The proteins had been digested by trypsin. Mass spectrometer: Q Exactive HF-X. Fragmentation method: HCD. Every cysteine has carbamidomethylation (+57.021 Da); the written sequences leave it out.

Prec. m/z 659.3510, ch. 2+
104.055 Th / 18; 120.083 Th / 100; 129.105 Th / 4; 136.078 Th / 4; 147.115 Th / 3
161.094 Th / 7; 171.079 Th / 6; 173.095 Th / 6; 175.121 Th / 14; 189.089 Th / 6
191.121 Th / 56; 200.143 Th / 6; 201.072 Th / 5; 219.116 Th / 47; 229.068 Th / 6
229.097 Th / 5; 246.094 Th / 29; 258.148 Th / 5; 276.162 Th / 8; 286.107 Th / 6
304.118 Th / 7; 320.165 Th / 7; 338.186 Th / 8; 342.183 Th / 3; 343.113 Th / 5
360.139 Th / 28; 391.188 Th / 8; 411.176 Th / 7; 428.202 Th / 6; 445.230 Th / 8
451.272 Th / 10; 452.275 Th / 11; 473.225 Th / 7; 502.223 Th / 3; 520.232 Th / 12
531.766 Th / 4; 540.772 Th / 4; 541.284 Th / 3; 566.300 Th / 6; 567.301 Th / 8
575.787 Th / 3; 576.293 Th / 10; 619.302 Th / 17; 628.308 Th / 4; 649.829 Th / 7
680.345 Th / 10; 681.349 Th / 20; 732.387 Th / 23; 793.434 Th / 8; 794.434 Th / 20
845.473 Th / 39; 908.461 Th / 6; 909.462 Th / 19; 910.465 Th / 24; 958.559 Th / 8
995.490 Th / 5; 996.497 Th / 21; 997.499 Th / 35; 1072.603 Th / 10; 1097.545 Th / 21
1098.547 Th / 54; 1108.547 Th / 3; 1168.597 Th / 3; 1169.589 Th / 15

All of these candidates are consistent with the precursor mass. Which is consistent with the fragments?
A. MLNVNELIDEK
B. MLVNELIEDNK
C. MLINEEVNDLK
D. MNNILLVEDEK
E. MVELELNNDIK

Candidate D. Per candidate, the matched b and y ions number 2 for A, 1 for B, 1 for C, 11 for D and 1 for E.

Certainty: 0.99
Peak identities: y1 at 147.12 | y2 at 276.16 | y3 at 391.19 | y4 at 520.23 | y5 at 619.30 | y6 at 732.39 | y7 at 845.47 | y8 at 958.56 | y9 at 1072.60 | b2 at 246.09 | b3 at 360.14 | b4 at 473.23 | y1-H2O at 129.11 | y2-H2O at 258.15 | y4-H2O at 502.22 | b2-NH3 at 229.07 | b3-NH3 at 343.11 | a4 at 445.23 | int. NNI at 342.18 | imm. M at 104.06
Probably mixed in: FATSDLNDLYR, 2+, precursor 657.83. Ions: y1 at 175.12 | b2 at 219.12 | b3 at 320.17 | y2 at 338.19 | y3 at 451.27 | y4 at 566.30 | y5 at 680.35 | y6 at 793.43 | y7 at 908.46 | y8 at 995.49